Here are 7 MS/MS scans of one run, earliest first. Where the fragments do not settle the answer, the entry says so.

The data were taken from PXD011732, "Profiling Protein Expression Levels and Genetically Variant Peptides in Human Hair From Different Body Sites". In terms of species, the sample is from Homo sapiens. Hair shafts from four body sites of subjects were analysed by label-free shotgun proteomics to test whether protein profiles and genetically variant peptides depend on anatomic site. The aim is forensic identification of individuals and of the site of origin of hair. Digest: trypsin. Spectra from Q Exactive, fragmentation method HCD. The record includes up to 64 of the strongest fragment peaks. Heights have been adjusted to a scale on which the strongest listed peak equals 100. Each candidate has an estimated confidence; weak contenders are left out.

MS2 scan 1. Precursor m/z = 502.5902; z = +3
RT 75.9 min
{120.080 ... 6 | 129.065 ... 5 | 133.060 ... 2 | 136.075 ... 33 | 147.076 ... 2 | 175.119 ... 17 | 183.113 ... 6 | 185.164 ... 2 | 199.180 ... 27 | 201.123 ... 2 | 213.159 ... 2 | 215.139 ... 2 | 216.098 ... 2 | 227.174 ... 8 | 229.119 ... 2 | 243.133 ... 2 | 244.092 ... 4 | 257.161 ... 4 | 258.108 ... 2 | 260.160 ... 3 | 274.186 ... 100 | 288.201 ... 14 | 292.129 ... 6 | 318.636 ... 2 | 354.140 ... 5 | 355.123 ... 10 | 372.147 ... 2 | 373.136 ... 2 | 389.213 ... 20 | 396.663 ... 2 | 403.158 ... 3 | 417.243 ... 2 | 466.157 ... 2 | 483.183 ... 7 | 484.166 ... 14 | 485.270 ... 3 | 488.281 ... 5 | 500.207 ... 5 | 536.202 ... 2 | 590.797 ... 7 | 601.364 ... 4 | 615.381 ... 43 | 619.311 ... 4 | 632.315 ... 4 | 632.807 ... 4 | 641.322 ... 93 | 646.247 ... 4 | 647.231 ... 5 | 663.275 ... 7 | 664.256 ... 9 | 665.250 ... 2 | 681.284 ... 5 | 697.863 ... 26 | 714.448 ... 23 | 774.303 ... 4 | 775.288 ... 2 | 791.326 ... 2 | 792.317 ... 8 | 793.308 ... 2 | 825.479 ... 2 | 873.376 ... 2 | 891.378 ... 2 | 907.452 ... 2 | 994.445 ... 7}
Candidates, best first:
1. QN[Deamidated]QEYQVLLDVR	95%
Mods: deamidation on N2 | Error: -2.3 ppm | Stretches of unproven order: Q1-N2, E4-Y5
Fragment assignments: 175.12: y1 | 274.19: y2 | 389.21: y3 | 615.38: y5 | 714.45: y6 | 244.09: b2 | 372.15: b3 | 664.26: b5 | 792.32: b6 | 891.38: b7 | 257.16: y2-NH3 | 485.27: y4-NH3 | 825.48: y7-NH3 | 354.14: b3-H2O | 355.12: b3-NH3 | 483.18: b4-H2O | 484.17: b4-NH3 | 646.25: b5-H2O | 647.23: b5-NH3 | 774.30: b6-H2O | 775.29: b6-NH3 | 873.38: b7-H2O | 216.10: a2 | 185.16: internal-VL-CO | 199.18: internal-LL-CO | 201.12: internal-LD-CO | 213.16: internal-VL | 227.17: internal-LL | 229.12: internal-LD | 258.11: internal-QE | 292.13: internal-YQ | 373.14: internal-N[Deamidated]QE | 136.08: immonium Y

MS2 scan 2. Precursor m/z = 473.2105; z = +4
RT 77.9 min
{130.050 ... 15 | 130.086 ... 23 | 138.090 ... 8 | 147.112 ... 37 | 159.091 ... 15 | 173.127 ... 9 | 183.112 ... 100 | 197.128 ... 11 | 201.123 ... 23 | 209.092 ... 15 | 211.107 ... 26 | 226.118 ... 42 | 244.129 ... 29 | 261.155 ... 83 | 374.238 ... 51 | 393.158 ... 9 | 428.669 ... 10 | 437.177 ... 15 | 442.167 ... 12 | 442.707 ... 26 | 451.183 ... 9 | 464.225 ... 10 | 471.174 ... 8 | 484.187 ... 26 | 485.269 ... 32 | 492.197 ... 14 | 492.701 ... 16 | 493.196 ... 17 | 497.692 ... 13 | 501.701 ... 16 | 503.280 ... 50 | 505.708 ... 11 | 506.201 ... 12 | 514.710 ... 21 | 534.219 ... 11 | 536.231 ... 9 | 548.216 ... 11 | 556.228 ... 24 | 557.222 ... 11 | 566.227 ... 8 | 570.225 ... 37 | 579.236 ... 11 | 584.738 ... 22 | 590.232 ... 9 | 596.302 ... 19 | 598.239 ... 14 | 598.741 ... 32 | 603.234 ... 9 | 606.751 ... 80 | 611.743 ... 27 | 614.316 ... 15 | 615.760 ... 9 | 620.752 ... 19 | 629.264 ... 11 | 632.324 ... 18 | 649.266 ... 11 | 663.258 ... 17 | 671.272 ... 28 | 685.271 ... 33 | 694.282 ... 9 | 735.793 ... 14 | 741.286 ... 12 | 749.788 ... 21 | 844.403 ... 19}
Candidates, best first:
1. EVEQWFATQTEELNK with a calcium ion in place of two protons (+37.947 Da) (unlocalised)	40%
Fragment assignments: 147.11: y1 | 261.16: y2 | 374.24: y3 | 503.28: y4 | 536.23: y9²⁺ | 130.09: y1-NH3 | 244.13: y2-NH3 | 485.27: y4-H2O | 492.20: y8-NH3²⁺ | 211.11: b2-H2O | 201.12: a2 | 159.09: immonium W | 492.70: y8-NH3²⁺+i

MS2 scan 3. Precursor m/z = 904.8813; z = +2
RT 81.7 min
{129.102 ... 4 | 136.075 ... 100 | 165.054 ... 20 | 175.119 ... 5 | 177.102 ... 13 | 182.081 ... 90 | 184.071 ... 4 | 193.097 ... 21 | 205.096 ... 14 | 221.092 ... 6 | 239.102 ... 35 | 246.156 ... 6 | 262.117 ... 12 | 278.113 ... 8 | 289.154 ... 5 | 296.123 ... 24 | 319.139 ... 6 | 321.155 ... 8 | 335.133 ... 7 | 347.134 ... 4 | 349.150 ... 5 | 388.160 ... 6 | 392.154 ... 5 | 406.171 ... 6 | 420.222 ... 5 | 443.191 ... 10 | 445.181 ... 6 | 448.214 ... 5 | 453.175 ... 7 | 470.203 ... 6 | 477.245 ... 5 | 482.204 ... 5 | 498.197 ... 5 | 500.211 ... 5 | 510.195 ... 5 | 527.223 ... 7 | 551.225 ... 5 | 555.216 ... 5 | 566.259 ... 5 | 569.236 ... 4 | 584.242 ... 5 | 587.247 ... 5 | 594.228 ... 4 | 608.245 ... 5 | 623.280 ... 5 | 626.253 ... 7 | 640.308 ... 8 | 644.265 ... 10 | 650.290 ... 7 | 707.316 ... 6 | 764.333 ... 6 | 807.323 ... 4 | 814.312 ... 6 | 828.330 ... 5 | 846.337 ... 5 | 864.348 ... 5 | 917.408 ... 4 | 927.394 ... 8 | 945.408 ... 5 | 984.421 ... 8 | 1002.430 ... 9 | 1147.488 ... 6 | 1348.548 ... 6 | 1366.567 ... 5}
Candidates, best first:
1. LGYGGGYGGYGYGSGFGGY	99%
Mods: none | Error: +0.1 ppm | Stretches of unproven order: L1-G5, G6-Y10
Fragment assignments: 182.08: y1 | 239.10: y2 | 296.12: y3 | 443.19: y4 | 500.21: y5 | 587.25: y6 | 644.27: y7 | 807.32: y8 | 864.35: y9 | 448.21: b5 | 945.41: b10 | 1002.43: b11 | 1366.57: b15 | 221.09: y2-H2O | 278.11: y3-H2O | 569.24: y6-H2O | 626.25: y7-H2O | 846.34: y9-H2O | 650.29: b7-H2O | 707.32: b8-H2O | 764.33: b9-H2O | 927.39: b10-H2O | 984.42: b11-H2O | 1147.49: b12-H2O | 1348.55: b15-H2O | 420.22: a5 | 917.41: a10 | 177.10: internal-GF-CO | 205.10: internal-GF | 262.12: internal-GFG | 319.14: internal-GFGG | 335.13: internal-GYGG | 349.15: internal-GSGF | 136.08: immonium Y

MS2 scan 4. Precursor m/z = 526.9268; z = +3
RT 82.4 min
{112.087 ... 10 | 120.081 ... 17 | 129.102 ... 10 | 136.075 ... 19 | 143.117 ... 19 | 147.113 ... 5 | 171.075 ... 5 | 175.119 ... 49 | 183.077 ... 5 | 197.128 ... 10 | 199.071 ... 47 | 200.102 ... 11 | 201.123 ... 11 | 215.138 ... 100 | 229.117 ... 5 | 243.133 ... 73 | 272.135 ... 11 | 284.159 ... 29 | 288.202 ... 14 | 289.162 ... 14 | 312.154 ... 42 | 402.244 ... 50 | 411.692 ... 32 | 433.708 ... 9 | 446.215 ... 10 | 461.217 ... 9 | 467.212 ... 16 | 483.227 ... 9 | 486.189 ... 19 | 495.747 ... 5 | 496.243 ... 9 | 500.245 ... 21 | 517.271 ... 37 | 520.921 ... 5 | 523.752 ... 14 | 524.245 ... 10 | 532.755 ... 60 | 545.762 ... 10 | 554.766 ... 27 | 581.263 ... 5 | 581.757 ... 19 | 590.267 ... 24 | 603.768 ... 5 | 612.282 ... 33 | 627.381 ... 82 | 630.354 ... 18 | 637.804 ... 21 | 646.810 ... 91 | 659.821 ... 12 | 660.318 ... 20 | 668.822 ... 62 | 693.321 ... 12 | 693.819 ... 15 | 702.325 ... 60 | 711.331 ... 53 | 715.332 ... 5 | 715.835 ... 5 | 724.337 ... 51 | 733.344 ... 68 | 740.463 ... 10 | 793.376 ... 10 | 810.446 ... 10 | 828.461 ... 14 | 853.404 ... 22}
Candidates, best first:
1. IELDIEPTIDLNR, carrying a calcium ion in place of two protons (+37.947 Da) at an undetermined site	90%
Fragment assignments: 175.12: y1 | 289.16: y2 | 402.24: y3 | 517.27: y4 | 630.35: y5 | 828.46: y7 | 554.77: y9²⁺ | 612.28: y10²⁺ | 668.82: y11²⁺ | 446.22: y11³⁺ | 733.34: y12²⁺ | 243.13: b2 | 272.14: y2-NH3 | 500.25: y4-NH3 | 810.45: y7-H2O | 545.76: y9-H2O²⁺ | 603.77: y10-NH3²⁺ | 659.82: y11-H2O²⁺ | 724.34: y12-H2O²⁺ | 215.14: a2 | 520.92: parent-H2O³⁺ | 201.12: internal-LD-CO | 229.12: internal-LD | 112.09: immonium R-NH3

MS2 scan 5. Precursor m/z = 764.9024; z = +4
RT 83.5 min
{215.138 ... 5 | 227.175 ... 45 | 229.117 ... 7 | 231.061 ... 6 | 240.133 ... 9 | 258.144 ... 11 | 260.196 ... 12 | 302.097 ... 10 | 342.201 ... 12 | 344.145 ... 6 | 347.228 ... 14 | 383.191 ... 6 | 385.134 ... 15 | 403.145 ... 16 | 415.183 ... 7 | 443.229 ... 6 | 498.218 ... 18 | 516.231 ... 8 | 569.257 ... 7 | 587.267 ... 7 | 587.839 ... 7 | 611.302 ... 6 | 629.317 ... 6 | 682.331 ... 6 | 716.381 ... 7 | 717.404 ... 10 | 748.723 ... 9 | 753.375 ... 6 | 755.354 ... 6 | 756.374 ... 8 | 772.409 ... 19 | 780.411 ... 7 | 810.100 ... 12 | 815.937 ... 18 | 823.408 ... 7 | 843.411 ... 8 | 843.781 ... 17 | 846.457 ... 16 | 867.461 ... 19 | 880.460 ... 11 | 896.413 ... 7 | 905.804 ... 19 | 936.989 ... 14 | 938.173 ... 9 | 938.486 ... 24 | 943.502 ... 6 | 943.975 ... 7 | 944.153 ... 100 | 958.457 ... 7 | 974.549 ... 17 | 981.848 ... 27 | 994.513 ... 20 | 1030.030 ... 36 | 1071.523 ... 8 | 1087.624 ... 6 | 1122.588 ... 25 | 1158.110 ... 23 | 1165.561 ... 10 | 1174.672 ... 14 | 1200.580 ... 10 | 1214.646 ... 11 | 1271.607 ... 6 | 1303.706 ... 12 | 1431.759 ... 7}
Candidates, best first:
1. LLDDATLAK[Carbamidomethyl]ADLEAQQESLKEEQLSLK	90%
Mods: carbamidomethylation on K9 | Error: -3.9 ppm | Stretches of unproven order: E22-L24, L26-K27
Fragment assignments: 260.20: y2 | 347.23: y3 | 717.40: y6 | 846.46: y7 | 974.55: y8 | 1087.62: y9 | 1174.67: y10 | 587.84: y10²⁺ | 1303.71: y11 | 1431.76: y12 | 716.38: y12²⁺ | 780.41: y13²⁺ | 815.94: y14²⁺ | 880.46: y15²⁺ | 936.99: y16²⁺ | 994.51: y17²⁺ | 1030.03: y18²⁺ | 1122.59: y19²⁺ | 748.72: y19³⁺ | 1158.11: y20²⁺ | 772.41: y20³⁺ | 1214.65: y21²⁺ | 810.10: y21³⁺ | 843.78: y22³⁺ | 867.46: y23³⁺ | 905.80: y24³⁺ | 944.15: y25³⁺ | 981.85: y26³⁺ | 227.18: b2 | 342.20: b3 | 629.32: b6 | 611.30: b6-H2O | 215.14: internal-TL | 229.12: internal-LD | 231.06: internal-DD | 240.13: internal-KE-H2O | 258.14: internal-KE | 302.10: internal-DDA | 344.15: internal-LDD | 403.15: internal-DDAT | 415.18: internal-LDDA

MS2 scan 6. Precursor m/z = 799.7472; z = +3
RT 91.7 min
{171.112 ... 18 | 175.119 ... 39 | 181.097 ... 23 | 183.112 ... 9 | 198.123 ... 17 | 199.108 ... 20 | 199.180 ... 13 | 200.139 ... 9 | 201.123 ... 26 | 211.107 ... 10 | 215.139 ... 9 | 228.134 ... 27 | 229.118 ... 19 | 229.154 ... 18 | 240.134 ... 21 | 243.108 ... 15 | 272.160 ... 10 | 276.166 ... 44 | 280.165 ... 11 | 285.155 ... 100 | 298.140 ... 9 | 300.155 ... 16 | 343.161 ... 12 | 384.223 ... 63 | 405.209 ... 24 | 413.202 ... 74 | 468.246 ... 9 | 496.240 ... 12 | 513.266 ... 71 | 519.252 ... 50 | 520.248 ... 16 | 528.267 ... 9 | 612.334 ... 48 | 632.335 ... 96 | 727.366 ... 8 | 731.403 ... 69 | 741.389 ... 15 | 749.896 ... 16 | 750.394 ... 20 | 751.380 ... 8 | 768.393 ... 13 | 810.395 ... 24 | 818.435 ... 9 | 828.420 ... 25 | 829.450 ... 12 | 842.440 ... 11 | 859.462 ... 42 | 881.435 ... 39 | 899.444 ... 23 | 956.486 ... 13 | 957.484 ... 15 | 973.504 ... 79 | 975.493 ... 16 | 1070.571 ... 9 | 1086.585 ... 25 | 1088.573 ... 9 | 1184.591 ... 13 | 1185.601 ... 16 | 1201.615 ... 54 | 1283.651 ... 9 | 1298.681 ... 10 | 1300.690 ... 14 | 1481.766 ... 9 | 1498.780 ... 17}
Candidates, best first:
1. [Carbamidomethyl]-LNVEVDTAPTVDLNQVLNETR	85%
Mods: carbamidomethylation on the N-terminus | Error: +0.6 ppm | Stretches of unproven order: T7-A8, P9-T10
Fragment assignments: 175.12: y1 | 276.17: y2 | 405.21: y3 | 519.25: y4 | 632.34: y5 | 731.40: y6 | 859.46: y7 | 973.50: y8 | 1086.59: y9 | 1201.62: y10 | 1300.69: y11 | 1498.78: y13 | 749.90: y13²⁺ | 171.11: b1 | 285.16: b2 | 384.22: b3 | 513.27: b4 | 612.33: b5 | 727.37: b6 | 899.44: b8 | 842.44: y7-NH3 | 956.49: y8-NH3 | 1184.59: y10-NH3 | 1283.65: y11-NH3 | 1481.77: y13-NH3 | 741.39: y13-NH3²⁺ | 496.24: b4-NH3 | 810.40: b7-H2O | 881.44: b8-H2O | 181.10: internal-PT-H2O | 183.11: internal-TV-H2O | 199.11: internal-PT | 200.14: internal-LN-CO | 201.12: internal-TV | 211.11: internal-VE-H2O | 228.13: internal-LN | 229.12: internal-VE | 243.11: internal-NQ | 343.16: internal-NVE | 413.20: internal-PTVD | 750.39: y13²⁺+i | 957.48: y8-NH3+i | 1185.60: y10-NH3+i

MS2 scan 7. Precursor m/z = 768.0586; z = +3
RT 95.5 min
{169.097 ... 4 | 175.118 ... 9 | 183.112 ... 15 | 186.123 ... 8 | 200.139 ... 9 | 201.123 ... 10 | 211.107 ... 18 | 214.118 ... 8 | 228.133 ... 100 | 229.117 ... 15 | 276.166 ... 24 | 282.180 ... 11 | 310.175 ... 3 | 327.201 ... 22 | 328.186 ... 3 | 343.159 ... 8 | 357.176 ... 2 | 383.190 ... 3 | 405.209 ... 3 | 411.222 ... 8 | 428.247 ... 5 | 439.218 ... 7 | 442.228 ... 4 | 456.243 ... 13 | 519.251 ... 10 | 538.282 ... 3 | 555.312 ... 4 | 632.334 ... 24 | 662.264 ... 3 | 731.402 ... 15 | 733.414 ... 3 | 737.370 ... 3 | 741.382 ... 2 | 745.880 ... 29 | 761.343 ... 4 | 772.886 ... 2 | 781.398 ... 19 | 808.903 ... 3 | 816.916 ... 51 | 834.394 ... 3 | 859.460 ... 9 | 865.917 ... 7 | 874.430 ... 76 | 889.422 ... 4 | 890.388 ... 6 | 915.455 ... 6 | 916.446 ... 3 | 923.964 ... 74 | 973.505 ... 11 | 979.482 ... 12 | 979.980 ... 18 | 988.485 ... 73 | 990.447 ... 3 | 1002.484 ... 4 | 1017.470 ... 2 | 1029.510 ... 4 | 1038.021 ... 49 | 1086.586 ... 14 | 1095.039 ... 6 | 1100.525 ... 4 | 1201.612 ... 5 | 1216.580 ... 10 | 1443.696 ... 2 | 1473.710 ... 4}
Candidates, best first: no confident match